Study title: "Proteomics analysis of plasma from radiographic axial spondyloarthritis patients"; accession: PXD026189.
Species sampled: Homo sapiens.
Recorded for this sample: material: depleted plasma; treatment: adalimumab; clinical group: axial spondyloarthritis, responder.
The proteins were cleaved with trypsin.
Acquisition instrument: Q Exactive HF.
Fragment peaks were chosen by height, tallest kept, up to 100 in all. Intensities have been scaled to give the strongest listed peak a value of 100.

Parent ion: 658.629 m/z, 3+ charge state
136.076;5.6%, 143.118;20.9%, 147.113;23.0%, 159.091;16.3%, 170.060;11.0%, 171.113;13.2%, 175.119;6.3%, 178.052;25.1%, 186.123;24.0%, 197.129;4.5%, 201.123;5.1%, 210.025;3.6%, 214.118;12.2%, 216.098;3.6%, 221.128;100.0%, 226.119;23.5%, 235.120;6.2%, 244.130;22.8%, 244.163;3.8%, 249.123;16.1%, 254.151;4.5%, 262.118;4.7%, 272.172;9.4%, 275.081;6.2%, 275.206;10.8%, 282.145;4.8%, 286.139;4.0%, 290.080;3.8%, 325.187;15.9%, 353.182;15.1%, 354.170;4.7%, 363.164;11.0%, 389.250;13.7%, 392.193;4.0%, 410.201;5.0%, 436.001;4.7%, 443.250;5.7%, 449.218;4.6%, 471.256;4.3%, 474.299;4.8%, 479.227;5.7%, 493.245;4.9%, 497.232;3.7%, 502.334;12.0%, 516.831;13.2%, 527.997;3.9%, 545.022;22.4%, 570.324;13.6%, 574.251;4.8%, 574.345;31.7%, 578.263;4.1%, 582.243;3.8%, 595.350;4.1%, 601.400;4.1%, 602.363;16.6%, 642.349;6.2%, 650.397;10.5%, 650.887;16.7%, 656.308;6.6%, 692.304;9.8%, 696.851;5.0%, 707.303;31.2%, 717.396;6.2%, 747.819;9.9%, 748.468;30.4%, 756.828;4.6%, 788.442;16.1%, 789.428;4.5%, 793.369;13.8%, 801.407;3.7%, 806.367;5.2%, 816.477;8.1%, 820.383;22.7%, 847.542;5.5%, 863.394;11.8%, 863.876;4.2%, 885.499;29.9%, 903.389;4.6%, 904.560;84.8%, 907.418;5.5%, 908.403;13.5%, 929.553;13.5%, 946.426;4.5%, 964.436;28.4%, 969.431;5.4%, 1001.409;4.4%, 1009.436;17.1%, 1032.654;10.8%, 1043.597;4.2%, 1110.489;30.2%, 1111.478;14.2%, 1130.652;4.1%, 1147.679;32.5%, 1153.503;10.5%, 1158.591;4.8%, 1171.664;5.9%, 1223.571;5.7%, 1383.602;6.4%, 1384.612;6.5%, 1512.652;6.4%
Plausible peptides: {"TFNVEC[Carbamidomethyl]LTTDHYTGGMK": "high, 99%"}
Modified residues: carbamidomethylation on C6
Calculated monoisotopic mass: 1972.8659 Da
Bonds covered: 13 of 16
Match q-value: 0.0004
Specificity: one end was not made by the enzyme
Peak assignments:
136.076  imm. Y
147.113  y_1
216.098  TGG internal
221.128  a_2
249.123  b_2
363.164  b_3
392.193  y_4
493.245  y_5
574.251  b_5-NH3
656.308  y_6
692.304  y_12^2
747.819  y_13-H2O^2
756.828  y_13^2
793.369  y_7
806.367  y_14^2
863.394  y_15^2
908.403  y_8
1009.436  y_9
1110.489  y_10
1223.571  y_11
1383.602  y_12
1384.612  y_12 13C
1512.652  y_13